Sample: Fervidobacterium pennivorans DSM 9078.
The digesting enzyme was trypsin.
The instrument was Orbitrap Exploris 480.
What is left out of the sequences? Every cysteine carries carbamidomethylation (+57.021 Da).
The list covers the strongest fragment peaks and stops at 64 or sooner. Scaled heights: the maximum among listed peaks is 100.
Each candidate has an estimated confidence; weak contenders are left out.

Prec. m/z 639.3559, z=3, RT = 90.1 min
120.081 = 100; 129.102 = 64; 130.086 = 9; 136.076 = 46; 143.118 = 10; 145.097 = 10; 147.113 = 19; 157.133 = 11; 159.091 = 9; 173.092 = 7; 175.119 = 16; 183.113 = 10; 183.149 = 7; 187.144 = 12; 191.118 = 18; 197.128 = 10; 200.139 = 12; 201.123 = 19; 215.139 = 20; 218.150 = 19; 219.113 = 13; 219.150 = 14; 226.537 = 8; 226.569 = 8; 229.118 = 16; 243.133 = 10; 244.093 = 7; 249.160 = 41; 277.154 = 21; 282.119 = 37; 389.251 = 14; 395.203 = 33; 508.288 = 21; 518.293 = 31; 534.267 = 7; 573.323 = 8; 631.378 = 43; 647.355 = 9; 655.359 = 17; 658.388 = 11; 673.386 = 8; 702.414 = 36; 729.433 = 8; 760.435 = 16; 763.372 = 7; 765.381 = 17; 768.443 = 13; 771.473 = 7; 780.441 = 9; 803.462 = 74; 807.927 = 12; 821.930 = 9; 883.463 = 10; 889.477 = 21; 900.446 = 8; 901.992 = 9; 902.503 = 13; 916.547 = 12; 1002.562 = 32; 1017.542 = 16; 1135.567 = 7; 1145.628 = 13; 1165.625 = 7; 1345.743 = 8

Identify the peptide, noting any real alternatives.
LDQTISIKDMIQQAIAK (confidence 0.99)

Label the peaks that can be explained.
y1-H2O: 129.10
y1: 147.11
y2: 218.15
a2: 201.12
y9: 1017.54
b2: 229.12
y10: 1145.63
y8: 902.50
y2-H2O: 200.14
y6: 658.39
y14^2+: 780.44
y1-NH3: 130.09
y16^2+: 901.99
y12: 1345.74
y10^2+: 573.32
y12^2+: 673.39
y7: 771.47

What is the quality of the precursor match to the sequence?
Since the calculated m/z is 639.3556, the error works out to +0.5 ppm.

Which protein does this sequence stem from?
Elongation factor Ts (tsf, H9UB54), residues 164 to 180.